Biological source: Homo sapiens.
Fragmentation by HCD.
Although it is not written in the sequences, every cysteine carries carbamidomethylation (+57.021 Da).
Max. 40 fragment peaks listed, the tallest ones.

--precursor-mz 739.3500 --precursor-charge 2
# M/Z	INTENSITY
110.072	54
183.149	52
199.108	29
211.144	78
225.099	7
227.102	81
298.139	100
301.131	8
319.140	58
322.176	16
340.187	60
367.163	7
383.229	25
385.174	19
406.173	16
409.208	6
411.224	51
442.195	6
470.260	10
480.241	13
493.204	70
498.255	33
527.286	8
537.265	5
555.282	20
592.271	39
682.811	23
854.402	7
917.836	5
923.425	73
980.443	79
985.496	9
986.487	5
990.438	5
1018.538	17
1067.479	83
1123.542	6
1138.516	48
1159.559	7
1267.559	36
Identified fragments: int PEA 298.14 | y10 1067.48 | int PE 227.10 | y9 980.44 | b2 211.14 | y8 923.43 | y4 493.20 | b3 340.19 | y2 319.14 | imm H 110.07 | a2 183.15 | b4 411.22 | y11 1138.52 | y5 592.27 | y12 1267.56 | b5 498.26 | int PE-CO 199.11 | a4 383.23 | y13++ 682.81 | b6 555.28 | int PEAS 385.17 | b3-H2O 322.18 | y3 406.17 | b5-H2O 480.24 | a5 470.26 | b10 985.50 | y2-H2O 301.13 | a6 527.29 | int SH 225.10 | b12 1159.56 | int PEASG 442.20 | b6-H2O 537.27
Proposed peptides: {"LPEASGPSFVSSHY": 0.99}
PTMs: none; Calculated mass: 1476.6885 Da; Precursor mass error: -2.1 ppm; Share of listed intensity explained: 95%; Protein: Ras and Rab interactor 1 (RIN1, Q13671); Species: Homo sapiens; Measured neutral mass: 1476.685 Da; Residues the ladder does not order: P7-F9, H13-Y14